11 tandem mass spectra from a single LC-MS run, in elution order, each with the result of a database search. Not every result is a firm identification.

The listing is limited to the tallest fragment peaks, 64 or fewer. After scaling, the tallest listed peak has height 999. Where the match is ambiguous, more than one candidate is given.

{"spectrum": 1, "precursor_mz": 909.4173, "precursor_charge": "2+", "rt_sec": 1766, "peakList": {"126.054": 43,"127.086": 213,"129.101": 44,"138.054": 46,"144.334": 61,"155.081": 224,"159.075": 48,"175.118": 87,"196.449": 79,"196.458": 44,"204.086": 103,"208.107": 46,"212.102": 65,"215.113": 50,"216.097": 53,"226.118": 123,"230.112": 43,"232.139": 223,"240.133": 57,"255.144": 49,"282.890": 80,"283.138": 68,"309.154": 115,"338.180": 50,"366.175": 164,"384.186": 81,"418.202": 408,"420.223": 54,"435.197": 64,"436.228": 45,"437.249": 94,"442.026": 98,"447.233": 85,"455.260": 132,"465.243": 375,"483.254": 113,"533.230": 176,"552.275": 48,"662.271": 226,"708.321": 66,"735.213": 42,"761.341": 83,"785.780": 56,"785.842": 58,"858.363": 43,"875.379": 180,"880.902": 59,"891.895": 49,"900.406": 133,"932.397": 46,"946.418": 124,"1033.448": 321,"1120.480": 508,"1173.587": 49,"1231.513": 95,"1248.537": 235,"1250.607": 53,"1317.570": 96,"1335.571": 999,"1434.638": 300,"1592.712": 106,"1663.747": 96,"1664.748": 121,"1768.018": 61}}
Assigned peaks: {"y1 +R": 175.12, "y2 +G": 232.14, "y4 +GE": 418.20, "y5 +D": 533.23, "y6 +E": 662.27, "y7 +V": 761.34, "y8 +N": 875.38, "y9 +A": 946.42, "y10 +S": 1033.45, "y11 +S": 1120.48, "y12 +Q": 1248.54, "y13 +S": 1335.57, "y14 +V": 1434.64, "y16 +GT": 1592.71, "y17 +A": 1663.75, "y18++ +P": 880.90, "b2 +GP": 155.08, "b3 +A": 226.12, "b4 +G": 283.14, "b5 +T": 384.19, "b6 +V": 483.25, "y2-NH3": 215.11, "y8-NH3": 858.36, "y12-NH3": 1231.51, "y13-H2O": 1317.57, "b3-H2O": 208.11, "b5-H2O": 366.18, "b6-H2O": 465.24, "b7-H2O": 552.28, "a2": 127.09, "a4": 255.14, "a6": 455.26, "prec-H2O++": 900.41, "int(GT)": 159.08, "int(AGT-H2O)": 212.10, "int(SQ)": 216.10, "int(AGT)": 230.11, "y17 isotope": 1664.75}
Assignment: GPAGTVSQSSANVEDGEGR
Estimated probability: 99%

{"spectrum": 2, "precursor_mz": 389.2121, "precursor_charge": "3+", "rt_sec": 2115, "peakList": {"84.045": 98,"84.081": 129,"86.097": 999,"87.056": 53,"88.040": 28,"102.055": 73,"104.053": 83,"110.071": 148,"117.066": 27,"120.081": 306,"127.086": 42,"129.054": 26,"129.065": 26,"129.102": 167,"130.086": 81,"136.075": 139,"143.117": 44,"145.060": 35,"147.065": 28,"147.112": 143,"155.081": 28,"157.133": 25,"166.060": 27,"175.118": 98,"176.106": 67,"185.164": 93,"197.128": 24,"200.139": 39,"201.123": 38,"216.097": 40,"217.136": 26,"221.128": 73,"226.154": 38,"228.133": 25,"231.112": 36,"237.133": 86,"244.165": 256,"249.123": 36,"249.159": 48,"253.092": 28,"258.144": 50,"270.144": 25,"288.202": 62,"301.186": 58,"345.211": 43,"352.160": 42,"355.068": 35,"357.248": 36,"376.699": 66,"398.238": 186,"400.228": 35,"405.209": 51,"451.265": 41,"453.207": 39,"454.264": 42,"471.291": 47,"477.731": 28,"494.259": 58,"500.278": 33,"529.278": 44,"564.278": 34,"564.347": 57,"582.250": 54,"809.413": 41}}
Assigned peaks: {"y1 +K": 147.11, "y6++": 376.70, "y7 +G": 809.41, "y7++": 405.21, "b2 +SG": 145.06, "b3 +L": 258.14, "y1-H2O": 129.10, "y1-NH3": 130.09, "a2": 117.07, "imm E-H2O": 84.05, "imm K-NH3": 84.08, "imm L/I": 86.10, "imm E": 102.06, "imm H": 110.07}
Assignment: SGLVGPELHEK
Estimated probability: 99%

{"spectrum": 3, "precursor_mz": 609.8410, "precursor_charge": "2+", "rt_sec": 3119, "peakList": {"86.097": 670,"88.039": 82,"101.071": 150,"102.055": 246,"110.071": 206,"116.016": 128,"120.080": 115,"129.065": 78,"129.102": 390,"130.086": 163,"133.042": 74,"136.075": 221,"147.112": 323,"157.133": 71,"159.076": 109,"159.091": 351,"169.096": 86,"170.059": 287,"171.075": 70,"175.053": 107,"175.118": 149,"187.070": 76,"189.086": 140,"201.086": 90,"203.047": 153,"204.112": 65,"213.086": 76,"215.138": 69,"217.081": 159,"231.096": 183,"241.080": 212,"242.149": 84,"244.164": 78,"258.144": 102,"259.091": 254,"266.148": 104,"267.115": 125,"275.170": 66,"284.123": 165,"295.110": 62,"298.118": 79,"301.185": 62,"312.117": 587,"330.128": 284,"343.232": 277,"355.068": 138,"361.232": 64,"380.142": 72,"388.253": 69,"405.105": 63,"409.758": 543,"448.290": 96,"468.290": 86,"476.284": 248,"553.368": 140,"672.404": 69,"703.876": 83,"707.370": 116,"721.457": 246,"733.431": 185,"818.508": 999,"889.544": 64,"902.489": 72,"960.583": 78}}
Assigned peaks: {"y1 +K": 147.11, "y3 +PV": 343.23, "y5 +PI": 553.37, "y7 +PA": 721.46, "y7++": 361.23, "y8 +P": 818.51, "y8++": 409.76, "y9 +A": 889.54, "y10 +A": 960.58, "b2 +EE": 259.09, "b3 +A": 330.13, "y1-H2O": 129.10, "y1-NH3": 130.09, "b2-H2O": 241.08, "b3-H2O": 312.12, "a1": 102.06, "a2": 231.10, "int(AP)": 169.10, "int(EA)": 201.09, "int(APP)": 266.15, "int(PPAPI)": 476.28, "imm L/I": 86.10}
Assignment: EEAAPPAPIPVK
Estimated probability: 99%

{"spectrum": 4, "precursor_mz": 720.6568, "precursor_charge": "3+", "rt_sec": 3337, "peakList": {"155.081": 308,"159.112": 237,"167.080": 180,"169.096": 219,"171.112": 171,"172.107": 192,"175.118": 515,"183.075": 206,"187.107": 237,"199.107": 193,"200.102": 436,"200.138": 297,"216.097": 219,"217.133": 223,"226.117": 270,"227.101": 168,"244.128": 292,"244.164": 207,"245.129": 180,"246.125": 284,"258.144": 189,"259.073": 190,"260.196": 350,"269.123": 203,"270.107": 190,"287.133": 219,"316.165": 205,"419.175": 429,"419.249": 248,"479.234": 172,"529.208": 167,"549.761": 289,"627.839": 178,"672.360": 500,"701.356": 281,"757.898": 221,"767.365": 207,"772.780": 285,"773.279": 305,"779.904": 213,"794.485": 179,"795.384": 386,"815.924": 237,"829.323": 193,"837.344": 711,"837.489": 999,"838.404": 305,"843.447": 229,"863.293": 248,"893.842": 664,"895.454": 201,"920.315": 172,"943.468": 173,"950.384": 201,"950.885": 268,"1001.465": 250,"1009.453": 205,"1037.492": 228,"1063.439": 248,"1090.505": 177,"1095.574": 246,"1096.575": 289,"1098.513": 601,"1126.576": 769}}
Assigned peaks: {"y2 +LK": 260.20, "b7": 863.29, "b8 +G": 920.32, "b13++": 773.28, "b16++ +LEL": 950.89}
Assignment: SDRC[Carbamidomethyl]DNDGC[Carbamidomethyl]VNHDLELLK
Estimated probability: 60%

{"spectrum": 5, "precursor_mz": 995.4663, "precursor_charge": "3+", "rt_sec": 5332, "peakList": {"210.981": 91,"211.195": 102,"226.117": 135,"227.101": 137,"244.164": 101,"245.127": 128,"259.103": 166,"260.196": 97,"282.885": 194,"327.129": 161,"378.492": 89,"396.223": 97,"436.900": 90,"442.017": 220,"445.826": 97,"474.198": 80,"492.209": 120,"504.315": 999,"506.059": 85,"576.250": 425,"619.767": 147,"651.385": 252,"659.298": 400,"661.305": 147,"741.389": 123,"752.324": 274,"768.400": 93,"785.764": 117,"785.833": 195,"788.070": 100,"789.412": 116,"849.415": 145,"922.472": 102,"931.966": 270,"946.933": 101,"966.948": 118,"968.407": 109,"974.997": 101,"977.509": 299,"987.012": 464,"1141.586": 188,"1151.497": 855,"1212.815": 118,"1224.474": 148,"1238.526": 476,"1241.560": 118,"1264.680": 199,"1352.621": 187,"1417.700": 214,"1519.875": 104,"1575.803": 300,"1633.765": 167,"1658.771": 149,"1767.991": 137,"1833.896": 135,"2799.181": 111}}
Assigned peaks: {"y6": 752.32, "y10": 1151.50, "y10++": 576.25, "y11 +S": 1238.53, "y11++": 619.77, "b12": 1141.59, "b14 +FE": 1417.70, "b16 +SE": 1633.77, "b18 +LS": 1833.90}
Assignment: SAAGNTILGREAFESELSPSSQTSEC[Carbamidomethyl]QK
Estimated probability: 60%

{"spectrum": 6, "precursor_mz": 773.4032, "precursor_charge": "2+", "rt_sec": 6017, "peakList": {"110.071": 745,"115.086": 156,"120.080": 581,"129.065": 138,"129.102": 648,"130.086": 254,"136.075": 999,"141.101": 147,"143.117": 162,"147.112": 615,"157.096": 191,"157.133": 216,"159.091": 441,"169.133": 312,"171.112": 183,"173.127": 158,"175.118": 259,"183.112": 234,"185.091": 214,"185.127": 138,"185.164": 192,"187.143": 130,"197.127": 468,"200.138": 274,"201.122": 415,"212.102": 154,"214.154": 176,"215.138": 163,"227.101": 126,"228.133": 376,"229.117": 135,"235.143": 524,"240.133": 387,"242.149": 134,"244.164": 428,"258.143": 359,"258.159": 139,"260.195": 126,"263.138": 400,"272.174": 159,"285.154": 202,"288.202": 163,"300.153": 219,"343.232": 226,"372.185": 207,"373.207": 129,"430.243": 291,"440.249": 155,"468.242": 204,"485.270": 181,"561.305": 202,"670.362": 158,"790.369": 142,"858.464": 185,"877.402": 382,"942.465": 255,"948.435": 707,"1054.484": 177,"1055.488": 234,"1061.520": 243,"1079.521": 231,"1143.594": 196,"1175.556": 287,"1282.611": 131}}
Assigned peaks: {"y1 +K": 147.11, "y2 +P": 244.16, "y3 +W": 430.24, "y7": 790.37, "y8 +S": 877.40, "y9 +A": 948.44, "y10 +I": 1061.52, "y11 +N": 1175.56, "b2 +LS": 201.12, "b3 +G": 258.14, "b5 +LN": 485.27, "y1-H2O": 129.10, "y1-NH3": 130.09, "b2-H2O": 183.11, "b3-H2O": 240.13, "b5-NH3": 468.24, "a2": 173.13, "int(GLN)": 285.15, "int(SGLN)": 372.19, "imm W": 159.09}
Assignment: LSGLNIASSSADWPK
Estimated probability: 90%

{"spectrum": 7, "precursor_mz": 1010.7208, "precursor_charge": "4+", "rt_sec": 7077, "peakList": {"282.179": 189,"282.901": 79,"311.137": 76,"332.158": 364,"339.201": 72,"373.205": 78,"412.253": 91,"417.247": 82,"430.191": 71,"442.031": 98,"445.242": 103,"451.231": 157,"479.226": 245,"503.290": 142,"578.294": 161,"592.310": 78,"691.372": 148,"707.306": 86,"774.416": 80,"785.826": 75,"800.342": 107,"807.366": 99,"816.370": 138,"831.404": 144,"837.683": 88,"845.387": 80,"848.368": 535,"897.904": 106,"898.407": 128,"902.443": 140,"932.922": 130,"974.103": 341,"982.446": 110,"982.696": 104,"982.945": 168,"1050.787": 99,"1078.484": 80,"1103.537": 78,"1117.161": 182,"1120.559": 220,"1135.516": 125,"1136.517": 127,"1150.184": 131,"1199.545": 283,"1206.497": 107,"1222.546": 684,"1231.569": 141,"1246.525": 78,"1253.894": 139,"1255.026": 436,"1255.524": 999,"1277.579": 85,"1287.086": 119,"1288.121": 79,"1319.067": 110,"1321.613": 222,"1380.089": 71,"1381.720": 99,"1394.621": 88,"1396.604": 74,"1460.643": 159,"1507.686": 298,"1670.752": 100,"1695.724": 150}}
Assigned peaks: {"y4": 503.29, "y9": 1078.48, "y10 +G": 1135.52, "y11 +S": 1222.55, "y12 +V": 1321.61, "y13 +W": 1507.69, "y14 +Y": 1670.75, "y16++ +GH": 932.92, "y21++": 1206.50, "y22++ +P": 1255.03, "y23++ +K": 1319.07, "y26++ +PSV": 1460.64, "y26+++": 974.10, "y30+++": 1117.16, "y31+++ +V": 1150.18, "y35++++": 982.45, "b3 +IPA": 282.18, "b4 +Y": 445.24, "b5 +F": 592.31, "b6 +V": 691.37, "b10": 1120.56, "b7-H2O": 774.42, "b10-NH3": 1103.54, "a4": 417.25, "int(YF)": 311.14, "int(PAY)": 332.16, "int(PSVK)": 412.25, "int(TVND)": 430.19, "int(PAYF)": 479.23, "int(PAYFV)": 578.29, "y35++++ isotope": 982.70, "y35++++ 2nd isotope": 982.95, "y10 isotope": 1136.52, "y22++ isotope": 1255.52}
Assignment: IPAYFVTVNDPSVKPGEDMDGHYWVSGSTEEEAREK
Estimated probability: 90%

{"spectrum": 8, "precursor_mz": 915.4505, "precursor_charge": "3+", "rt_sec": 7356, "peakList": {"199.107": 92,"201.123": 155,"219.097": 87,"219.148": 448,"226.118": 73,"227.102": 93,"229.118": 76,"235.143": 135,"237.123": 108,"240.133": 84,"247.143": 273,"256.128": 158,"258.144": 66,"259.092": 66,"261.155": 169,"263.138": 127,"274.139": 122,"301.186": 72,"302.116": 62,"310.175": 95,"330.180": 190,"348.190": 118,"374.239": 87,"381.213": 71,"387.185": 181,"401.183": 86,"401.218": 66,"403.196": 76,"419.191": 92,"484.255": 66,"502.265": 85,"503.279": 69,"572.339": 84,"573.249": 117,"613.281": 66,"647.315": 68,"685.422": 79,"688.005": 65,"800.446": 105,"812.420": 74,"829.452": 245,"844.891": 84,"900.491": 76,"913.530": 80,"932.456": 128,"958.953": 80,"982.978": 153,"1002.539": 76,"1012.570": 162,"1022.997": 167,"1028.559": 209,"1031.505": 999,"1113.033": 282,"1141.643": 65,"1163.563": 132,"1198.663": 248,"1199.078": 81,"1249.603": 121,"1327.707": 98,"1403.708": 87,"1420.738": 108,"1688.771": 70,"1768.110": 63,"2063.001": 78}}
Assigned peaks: {"y2 +NK": 261.16, "y3 +L": 374.24, "y4 +E": 503.28, "y12": 1420.74, "y16++": 932.46, "y17++ +T": 982.98, "y18++ +P": 1031.51, "y19++ +Y": 1113.03, "y20++ +T": 1163.56, "y21++ +A": 1199.08, "y22++ +T": 1249.60, "b2 +FV": 247.14, "b3 +T": 348.19, "y12-NH3": 1403.71, "y18-NH3++": 1023.00, "b3-H2O": 330.18, "b4-H2O": 401.22, "b5-H2O": 502.27, "a2": 219.15, "int(PT)": 199.11, "int(VT)": 201.12, "int(VE)": 229.12, "int(PTG)": 256.13, "int(EE)": 259.09, "int(TAT)": 274.14, "int(YPTG)": 419.19}
Assignment: FVTATYPTGEEQGEYIRAVEELNK
Estimated probability: 90%

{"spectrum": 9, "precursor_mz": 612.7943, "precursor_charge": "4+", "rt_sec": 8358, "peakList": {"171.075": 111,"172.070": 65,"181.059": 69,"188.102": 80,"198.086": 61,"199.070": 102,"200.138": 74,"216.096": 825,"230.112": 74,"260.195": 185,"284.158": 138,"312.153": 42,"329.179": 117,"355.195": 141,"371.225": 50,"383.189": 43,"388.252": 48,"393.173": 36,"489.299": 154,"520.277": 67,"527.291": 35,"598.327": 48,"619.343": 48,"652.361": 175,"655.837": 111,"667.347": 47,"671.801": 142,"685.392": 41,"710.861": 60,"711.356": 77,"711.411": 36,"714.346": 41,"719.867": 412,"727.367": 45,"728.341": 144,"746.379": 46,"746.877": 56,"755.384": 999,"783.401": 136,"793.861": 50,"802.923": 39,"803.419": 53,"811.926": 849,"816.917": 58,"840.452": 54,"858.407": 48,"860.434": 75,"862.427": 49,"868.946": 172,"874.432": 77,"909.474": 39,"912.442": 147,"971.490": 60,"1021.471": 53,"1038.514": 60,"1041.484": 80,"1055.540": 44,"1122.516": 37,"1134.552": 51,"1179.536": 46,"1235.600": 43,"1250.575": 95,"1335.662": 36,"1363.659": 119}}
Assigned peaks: {"y2 +LK": 260.20, "y4 +EM": 520.28, "y5 +V": 619.34, "y7 +NE": 862.43, "y10 +ELM": 1235.60, "b13++": 671.80, "b14++ +L": 728.34, "b15++ +M": 793.86}
Assignment: KPGMGGGDEERVELMNEVEMLK
Estimated probability: 90%
Likely interfering peptide: TNLAQRIEEMYTQIK (3+, m/z 613.32): b2 216.10, b3 329.18, y3 388.25, y4 489.30, y5 652.36, y6 783.40, y7 912.44, y8 1041.48, b9 1055.54

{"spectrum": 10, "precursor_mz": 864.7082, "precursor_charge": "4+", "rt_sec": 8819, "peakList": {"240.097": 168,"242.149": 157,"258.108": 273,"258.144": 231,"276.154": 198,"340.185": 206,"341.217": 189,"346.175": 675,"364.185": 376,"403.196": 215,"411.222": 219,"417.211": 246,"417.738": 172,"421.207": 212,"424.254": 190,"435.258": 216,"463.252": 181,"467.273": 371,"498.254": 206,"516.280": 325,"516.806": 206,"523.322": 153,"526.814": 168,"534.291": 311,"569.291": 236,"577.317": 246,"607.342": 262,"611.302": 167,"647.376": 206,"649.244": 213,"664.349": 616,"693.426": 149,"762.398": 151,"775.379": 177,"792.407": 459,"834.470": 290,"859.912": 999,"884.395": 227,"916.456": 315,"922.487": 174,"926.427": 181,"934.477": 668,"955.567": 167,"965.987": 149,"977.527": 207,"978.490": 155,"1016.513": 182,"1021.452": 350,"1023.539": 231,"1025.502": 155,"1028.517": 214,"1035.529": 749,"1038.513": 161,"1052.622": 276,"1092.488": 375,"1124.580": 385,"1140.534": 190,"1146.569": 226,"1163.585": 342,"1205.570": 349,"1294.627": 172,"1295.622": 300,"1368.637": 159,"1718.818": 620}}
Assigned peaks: {"y2 +EK": 276.15, "y5 +FST": 611.30, "y8 +SAD": 884.40, "y9 +H": 1021.45, "y10 +A": 1092.49, "y11 +I": 1205.57, "y16": 1718.82, "y16++": 859.91, "y17++ +L": 916.46, "y18++ +V": 965.99, "y19++ +T": 1016.51, "b5": 498.25, "b6 +A": 569.29, "y2-H2O": 258.14, "int(PEI)": 340.19, "int(PEIA)": 411.22, "int(PVVQ)": 424.25, "int(PVVQV)": 523.32, "int(PEIAPV)": 607.34}
Assignment: ASPEIAPVVQVVAYTVLPSETVIAHSADFSTEK
Estimated probability: 90%
Likely interfering peptide: LSYVALDFEQEMQTAAQSSTLEK (3+, m/z 863.75): b3 364.19, b4 463.25, b5 534.29, y5 577.32, b6 647.38, y6 664.35, b7 762.40, y7 792.41, y9 934.48, y10 1035.53, b9 1038.51, y11 1163.59, y12 1294.63

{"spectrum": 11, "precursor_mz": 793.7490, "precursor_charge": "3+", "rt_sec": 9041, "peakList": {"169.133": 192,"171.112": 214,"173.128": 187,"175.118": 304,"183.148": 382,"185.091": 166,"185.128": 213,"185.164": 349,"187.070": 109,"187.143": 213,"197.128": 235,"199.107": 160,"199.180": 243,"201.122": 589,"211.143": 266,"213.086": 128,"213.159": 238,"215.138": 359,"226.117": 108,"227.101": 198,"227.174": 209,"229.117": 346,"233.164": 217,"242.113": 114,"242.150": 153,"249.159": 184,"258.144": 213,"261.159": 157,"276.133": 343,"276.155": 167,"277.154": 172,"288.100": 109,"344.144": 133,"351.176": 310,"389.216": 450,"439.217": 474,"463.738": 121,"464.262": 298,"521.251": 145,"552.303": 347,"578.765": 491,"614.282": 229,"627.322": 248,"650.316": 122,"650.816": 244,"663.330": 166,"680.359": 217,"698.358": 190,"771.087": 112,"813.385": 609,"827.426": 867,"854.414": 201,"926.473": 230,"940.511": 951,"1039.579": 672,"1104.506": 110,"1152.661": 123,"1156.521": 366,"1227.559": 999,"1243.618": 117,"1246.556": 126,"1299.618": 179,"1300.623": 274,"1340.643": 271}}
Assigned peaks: {"y2 +EK": 276.16, "y3 +Y": 439.22, "y4 +L": 552.30, "y5 +Q": 680.36, "y6 +F": 827.43, "y7 +I": 940.51, "y8 +V": 1039.58, "y9 +L": 1152.66, "b3 +VNH": 351.18, "b4 +L": 464.26, "b5 +Y": 627.32, "b6 +A": 698.36, "b7 +D": 813.39, "b8 +I": 926.47, "b8++": 463.74, "b9++ +D": 521.25, "b10 +D": 1156.52, "b10++": 578.77, "b11 +A": 1227.56, "b11++": 614.28, "b12 +L": 1340.64, "y2-H2O": 258.14, "y5-NH3": 663.33, "int(AL)": 185.13, "int(LV-CO)": 185.16, "int(AD)": 187.07, "int(DI-CO)": 201.12, "int(LV)": 213.16, "int(DI)": 229.12, "int(IF-CO)": 233.16, "int(QL)": 242.15, "int(LY-CO)": 249.16, "int(IF)": 261.16, "int(FQ)": 276.13, "int(LY)": 277.15, "int(DID)": 344.14, "int(IFQ)": 389.22}
Assignment: VNHLYADIDDALVIFQLYEK
Estimated probability: 99%

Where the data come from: The sample originates from Sparus aurata. Proteins were proteolysed with trypsin. What were the spectra measured on? Q Exactive.